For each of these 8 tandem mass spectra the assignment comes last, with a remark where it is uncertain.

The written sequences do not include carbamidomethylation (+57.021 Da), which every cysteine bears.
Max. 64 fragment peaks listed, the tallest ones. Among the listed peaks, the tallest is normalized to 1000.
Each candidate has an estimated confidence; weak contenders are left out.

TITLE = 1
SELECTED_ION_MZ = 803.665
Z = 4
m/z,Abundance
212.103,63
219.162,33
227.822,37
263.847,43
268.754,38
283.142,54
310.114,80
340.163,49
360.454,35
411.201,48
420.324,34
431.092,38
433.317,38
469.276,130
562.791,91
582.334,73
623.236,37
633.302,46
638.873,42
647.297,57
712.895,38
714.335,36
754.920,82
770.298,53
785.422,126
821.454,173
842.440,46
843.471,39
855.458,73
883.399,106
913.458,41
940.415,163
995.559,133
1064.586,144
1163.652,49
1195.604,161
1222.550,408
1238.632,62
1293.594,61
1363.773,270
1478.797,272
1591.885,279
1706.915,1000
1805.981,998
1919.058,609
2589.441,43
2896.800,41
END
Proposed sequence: KT[+79.9663]PESFLGPNAALVDLDSLVSRPGPTPPGAK, 90%; KTPES[+79.9663]FLGPNAALVDLDSLVSRPGPTPPGAK, 5%
Localization is not certain.
Intensity explained: 86%
Protein match: Epsin-1 (EPN1, Q9Y6I3)
Protein positions: 469-499
Interpreted peaks (first sequence):
y17 1706.915
y18 1805.981
y19 1919.058
b11 1222.550
y16 1591.885
y15 1478.797
y14 1363.773
y9 821.454
b8 940.415
b12-H3PO4 1195.604
y11 1064.586
y20²⁺ 995.559
y5 469.276
b7-H3PO4 785.422
b7 883.399
b11-H3PO4²⁺ 562.791
b2 310.114
y12²⁺ 582.334
int PN 212.103
b12 1293.594
b12²⁺ 647.297
int PNA 283.142
int GPNA 340.163
y12 1163.652
b8-H3PO4 842.440
y13²⁺ 638.873
b5 623.236

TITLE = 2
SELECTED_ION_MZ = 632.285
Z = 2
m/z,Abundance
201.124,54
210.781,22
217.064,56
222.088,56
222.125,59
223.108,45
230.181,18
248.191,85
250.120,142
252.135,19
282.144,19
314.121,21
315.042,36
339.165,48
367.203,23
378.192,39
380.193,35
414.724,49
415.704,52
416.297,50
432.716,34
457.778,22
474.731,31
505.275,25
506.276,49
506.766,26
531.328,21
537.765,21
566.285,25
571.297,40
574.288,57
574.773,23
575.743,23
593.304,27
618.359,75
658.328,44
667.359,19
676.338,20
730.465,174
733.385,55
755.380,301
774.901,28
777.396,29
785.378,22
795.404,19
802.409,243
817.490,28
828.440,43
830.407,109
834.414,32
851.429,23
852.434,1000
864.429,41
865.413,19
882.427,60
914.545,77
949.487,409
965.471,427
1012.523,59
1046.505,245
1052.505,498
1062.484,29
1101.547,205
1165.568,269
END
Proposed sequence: LSYS[+79.9663]DSDLKR, 99%
Intensity explained: 24%
Protein match: Protein tyrosine phosphatase domain-containing protein 1 (PTPDC1, A2A3K4)
Protein positions: 391-400
Interpreted peaks:
y9-H3PO4 1052.505
y8-H3PO4 965.471
y7-H3PO4 802.409
y5 618.359
y6 733.385
b2 201.124
y3 416.297
y9²⁺ 575.743
y4 531.328

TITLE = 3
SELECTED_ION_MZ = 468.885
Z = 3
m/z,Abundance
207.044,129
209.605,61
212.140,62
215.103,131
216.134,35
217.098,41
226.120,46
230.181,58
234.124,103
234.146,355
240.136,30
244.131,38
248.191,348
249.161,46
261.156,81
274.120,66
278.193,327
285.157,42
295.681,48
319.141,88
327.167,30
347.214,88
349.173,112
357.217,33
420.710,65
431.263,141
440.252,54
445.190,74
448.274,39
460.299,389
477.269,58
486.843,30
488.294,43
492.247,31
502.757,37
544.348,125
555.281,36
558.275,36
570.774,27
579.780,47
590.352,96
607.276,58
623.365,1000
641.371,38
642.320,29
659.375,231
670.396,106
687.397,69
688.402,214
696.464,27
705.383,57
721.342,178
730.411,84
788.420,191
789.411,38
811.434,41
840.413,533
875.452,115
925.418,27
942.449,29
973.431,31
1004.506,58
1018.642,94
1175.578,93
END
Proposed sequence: IGNFST[+79.9663]DIKDSK, 65%; IGNFS[+79.9663]TDIKDSK, 35%
Localization is not certain.
Protein match: Plastin-2 (LCP1, P13796)
Protein positions: 286-297
Interpreted peaks (first sequence):
y2 234.146
y7-H3PO4 788.420
y8-H3PO4 875.452
y3 349.173
y5 590.352
y4 477.269
y6 705.383
y5²⁺ 295.681
b3 285.157
y2-H2O 216.134
y8 973.431

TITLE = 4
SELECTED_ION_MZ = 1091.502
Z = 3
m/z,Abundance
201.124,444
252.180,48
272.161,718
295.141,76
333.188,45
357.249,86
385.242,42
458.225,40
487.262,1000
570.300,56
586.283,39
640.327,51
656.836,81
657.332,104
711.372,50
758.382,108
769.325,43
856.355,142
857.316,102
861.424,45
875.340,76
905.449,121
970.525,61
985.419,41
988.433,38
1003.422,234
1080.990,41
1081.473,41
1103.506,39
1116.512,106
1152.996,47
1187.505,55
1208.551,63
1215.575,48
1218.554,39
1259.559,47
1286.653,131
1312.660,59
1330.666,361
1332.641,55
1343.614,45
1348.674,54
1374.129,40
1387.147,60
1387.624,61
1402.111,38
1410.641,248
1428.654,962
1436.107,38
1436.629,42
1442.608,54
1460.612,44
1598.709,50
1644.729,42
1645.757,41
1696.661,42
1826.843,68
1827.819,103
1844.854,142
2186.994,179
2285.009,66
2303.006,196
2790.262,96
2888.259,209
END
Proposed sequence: TVAISDAAQLPHDYCTTPGGTLFSTT[+79.9663]PGGTR, 85%
Intensity explained: 73%
Protein match: Eukaryotic translation initiation factor 4E-binding protein 2 (EIF4EBP2, Q13542)
Protein positions: 21-51
Interpreted peaks:
y5 487.262
y14 1428.654
b3 272.161
b2 201.124
y14-H3PO4 1330.666
y14-H2O 1410.641
y9 1003.422
y27 2888.259
y21 2303.006
b17 1844.854
y8 856.355
y9-H3PO4 905.449
y8-H3PO4 758.382
y10 1116.512
b17-NH3 1827.819
y27-H3PO4 2790.262
a4 357.249
b17-H2O 1826.843
b10 970.525
y6-H3PO4 570.300
b7-H2O 640.327
b8-H2O 711.372
y25²⁺ 1343.614
y3 333.188
y7 769.325
b4 385.242
y9-H2O 985.419
y27-NH3²⁺ 1436.107

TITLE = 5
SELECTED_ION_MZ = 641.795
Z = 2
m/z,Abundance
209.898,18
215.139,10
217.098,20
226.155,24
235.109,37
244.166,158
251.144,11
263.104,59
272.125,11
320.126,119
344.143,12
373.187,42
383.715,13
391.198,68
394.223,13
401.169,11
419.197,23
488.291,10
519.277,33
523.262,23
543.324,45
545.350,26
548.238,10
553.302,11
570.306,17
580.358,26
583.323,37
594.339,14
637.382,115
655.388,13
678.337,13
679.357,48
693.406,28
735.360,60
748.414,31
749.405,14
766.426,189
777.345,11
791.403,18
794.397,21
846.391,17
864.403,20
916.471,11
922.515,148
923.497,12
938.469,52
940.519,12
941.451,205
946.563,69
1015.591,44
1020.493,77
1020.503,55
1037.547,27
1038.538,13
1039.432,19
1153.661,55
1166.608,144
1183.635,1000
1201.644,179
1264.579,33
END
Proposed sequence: FDGVEGPRT[+79.9663]PK, 99%
Intensity explained: 41%
Protein match: La-related protein 1 (LARP1, Q6PKG0)
Protein positions: 368-378
Interpreted peaks:
b9-H3PO4 941.451
y7-H3PO4 766.426
y2 244.166
y9-H3PO4 922.515
b3 320.126
y6-H3PO4 637.382
y9 1020.493
a4 391.198
y6 735.360
b2 263.104
a2 235.109
y10-H3PO4²⁺ 519.277
y10-H3PO4 1037.547
y5-H3PO4 580.358
y2-H2O 226.155
b4 419.197
y7 864.403
b9 1039.432
y7-H2O 846.391
y7-H3PO4²⁺ 383.715
y5 678.337
int DGVE 401.169
int DGV 272.125
b5 548.238

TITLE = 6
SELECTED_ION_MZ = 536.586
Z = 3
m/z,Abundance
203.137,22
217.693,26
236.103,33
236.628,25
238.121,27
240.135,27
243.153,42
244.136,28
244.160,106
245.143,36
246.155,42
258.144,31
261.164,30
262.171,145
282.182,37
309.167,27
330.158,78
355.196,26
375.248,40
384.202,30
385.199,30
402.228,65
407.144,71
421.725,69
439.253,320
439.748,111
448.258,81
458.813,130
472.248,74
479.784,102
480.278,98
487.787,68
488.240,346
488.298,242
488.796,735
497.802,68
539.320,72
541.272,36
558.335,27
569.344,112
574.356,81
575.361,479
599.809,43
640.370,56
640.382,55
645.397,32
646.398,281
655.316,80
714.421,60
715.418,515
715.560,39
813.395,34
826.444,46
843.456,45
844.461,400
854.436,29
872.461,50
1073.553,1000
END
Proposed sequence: KEPAITSQNS[+79.9663]PEAR, 80%; KEPAITS[+79.9663]QNSPEAR, 5%
Localization is not certain.
Protein match: Transcription elongation factor A protein 1 (TCEA1, P23193)
Protein positions: 91-104
Interpreted peaks (first sequence):
y6-H3PO4 655.316
y4 472.248
b5 539.320
b6 640.370
y2 246.155
y5-H3PO4 541.272
b2 258.144
b2-H2O 240.135
b3 355.196
y4²⁺ 236.628

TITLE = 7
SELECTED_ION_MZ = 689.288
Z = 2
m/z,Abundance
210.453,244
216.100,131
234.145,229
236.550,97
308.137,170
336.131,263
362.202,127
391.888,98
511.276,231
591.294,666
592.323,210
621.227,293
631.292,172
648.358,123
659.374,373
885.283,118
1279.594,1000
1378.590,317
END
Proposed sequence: [-17.0265]-QSHSES[+79.9663]PSLQSK, 60%; [-17.0265]-QSHS[+79.9663]ESPSLQSK, 30%
Localization is not certain.
Protein match: Serine/arginine repetitive matrix protein 2 (SRRM2, Q9UQ35)
Protein positions: 1078-1089
Interpreted peaks (first sequence):
y6 659.374
b6-H3PO4 621.227
b3 336.131
y2 234.145
a3 308.137
y3 362.202
b8-H2O 885.283

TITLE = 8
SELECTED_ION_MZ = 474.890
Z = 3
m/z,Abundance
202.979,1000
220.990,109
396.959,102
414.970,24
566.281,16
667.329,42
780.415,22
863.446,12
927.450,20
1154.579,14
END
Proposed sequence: AVAGVM[+15.9949]ITAS[+79.9663]HNR, 75%; AVAGVM[+15.9949]IT[+79.9663]ASHNR, 15%
Localization is not certain.
Protein match: Glucose 1,6-bisphosphate synthase (PGM2L1, Q6PCE3)
Protein positions: 166-178
Interpreted peaks (first sequence):
y6-H3PO4 667.329
y7-H3PO4 780.415
y8-H3PO4 927.450
y5-H3PO4 566.281
y11-H3PO4 1154.579

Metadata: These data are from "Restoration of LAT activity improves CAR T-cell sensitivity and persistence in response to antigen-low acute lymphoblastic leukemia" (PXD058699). The sample derives from Homo sapiens. Protease for the digest: trypsin. Instrument used: Q Exactive HF-X. Multiply charged fragments may be listed at their singly charged m/z, since the data were charge-deconvoluted.